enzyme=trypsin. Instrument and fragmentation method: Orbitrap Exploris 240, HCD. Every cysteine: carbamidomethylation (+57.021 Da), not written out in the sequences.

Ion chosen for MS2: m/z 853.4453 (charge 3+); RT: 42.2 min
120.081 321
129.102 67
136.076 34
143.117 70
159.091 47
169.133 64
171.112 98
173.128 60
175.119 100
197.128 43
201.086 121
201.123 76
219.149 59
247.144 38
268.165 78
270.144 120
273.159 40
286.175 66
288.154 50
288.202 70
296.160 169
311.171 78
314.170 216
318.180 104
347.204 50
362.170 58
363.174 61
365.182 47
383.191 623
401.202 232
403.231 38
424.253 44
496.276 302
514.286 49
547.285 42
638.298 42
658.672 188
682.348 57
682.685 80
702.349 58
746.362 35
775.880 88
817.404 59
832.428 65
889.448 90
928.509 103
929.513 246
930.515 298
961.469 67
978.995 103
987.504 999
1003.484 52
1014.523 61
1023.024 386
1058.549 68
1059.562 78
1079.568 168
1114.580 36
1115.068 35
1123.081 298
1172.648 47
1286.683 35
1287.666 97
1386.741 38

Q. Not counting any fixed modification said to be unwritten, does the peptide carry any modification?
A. Yes - acetylation on the N-terminus.

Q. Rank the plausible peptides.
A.
- [Acetyl]-ASLSLAPVNIFKAGADEERAETAR - 99%

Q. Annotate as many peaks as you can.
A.
imm. F	120.081
int(PV-CO)	169.133
int(SL-CO)	173.128
y1	175.119
int(PV)	197.128
b2	201.086
int(SL)	201.123
int(APV)	268.165
int(SLS-H2O)	270.144
a3	286.175
int(SLS)	288.154
b3-H2O	296.160
int(PVN)	311.171
b3	314.170
y3	347.204
b4-H2O	383.191
b4	401.202
int(PVNI)	424.253
b5-H2O	496.276
b5	514.286
y5	547.285
y12^2+	638.298
y13^2+	702.349
y14^2+	775.880
y7	832.428
y16^2+	889.448
y8	961.469
y18-NH3^2+	978.995
y18^2+	987.504
y19^2+	1023.024
y20^2+	1079.568
y21^2+	1123.081

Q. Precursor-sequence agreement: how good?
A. The theoretical value, m/z 853.4452, yields a relative error of +0.2 ppm.

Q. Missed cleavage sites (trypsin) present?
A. 2 missed, following K12 and R19.